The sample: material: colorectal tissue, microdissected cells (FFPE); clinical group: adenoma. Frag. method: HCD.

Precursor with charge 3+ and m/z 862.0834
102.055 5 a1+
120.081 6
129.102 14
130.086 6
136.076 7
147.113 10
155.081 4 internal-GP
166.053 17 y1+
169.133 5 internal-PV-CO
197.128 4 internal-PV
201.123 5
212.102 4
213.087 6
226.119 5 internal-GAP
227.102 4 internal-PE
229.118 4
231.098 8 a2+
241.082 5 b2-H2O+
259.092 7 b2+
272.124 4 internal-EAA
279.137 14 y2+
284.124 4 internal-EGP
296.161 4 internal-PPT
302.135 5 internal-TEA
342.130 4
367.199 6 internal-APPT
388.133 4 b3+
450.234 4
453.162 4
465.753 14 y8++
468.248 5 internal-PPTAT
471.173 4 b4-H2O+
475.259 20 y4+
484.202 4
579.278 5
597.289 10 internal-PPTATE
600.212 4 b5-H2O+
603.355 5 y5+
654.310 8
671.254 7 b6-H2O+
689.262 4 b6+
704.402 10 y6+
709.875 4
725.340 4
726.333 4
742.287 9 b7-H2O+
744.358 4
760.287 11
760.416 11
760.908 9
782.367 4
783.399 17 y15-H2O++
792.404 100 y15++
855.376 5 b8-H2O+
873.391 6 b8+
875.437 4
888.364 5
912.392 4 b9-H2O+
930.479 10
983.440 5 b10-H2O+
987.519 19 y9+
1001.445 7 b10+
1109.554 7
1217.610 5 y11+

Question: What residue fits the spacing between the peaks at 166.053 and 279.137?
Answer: The residue mass of leucine or isoleucine (L/I) is 113.084, which matches the gap of 113.084.

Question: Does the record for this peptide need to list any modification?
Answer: Yes. To report: oxidation on M25.

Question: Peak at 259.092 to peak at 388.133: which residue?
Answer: The spacing of 129.041 matches glutamate (E), whose residue mass is 129.043.

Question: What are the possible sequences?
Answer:
1. EEETEAAIGAPPTATEGPETKPVLM[+15.9949] [high, 99%]

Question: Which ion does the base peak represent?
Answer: Peak m/z 792.404 -> y15++: the last 15 residues (PPTATEGPETKPVLM), charge 2+.

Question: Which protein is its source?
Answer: Transcription intermediary factor 1-beta (TRIM28, Q13263), residues 555 to 579.

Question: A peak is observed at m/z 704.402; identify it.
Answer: At m/z 704.402: y6+, corresponding to the last 6 residues (TKPVLM), charge 1+.

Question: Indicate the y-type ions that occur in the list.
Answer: y1, y2, y4, y5, y6, y8, y9, y11 and y15.